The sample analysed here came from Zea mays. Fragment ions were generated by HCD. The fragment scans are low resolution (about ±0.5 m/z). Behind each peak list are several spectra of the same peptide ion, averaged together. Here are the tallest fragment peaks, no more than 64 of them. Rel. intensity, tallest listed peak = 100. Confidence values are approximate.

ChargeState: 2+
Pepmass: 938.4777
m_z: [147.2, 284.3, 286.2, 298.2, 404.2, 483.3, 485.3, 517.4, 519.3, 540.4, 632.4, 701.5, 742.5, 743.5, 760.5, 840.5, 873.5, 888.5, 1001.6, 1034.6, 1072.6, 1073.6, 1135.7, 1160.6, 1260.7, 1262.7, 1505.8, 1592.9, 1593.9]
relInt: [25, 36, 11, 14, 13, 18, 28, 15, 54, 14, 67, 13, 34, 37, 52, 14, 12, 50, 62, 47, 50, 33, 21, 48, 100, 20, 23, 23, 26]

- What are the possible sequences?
  AIVSNMTSALQQLQDEK (confidence 98%)

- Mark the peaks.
  147.2 -> y1; 284.3 -> b3; 485.3 -> b5; 519.3 -> y4; 632.4 -> y5; 742.5 -> y6-H2O; 760.5 -> y6; 888.5 -> y7; 1001.6 -> y8; 1072.6 -> y9; 1073.6 -> y9 13C; 1260.7 -> y11; 1505.8 -> y13; 1592.9 -> y14; 1593.9 -> y14 13C

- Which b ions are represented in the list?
  b3 and b5.

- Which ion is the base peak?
  The signal at m/z 1260.7 is annotated y11: the last 11 residues (TSALQQLQDEK), charge 1+.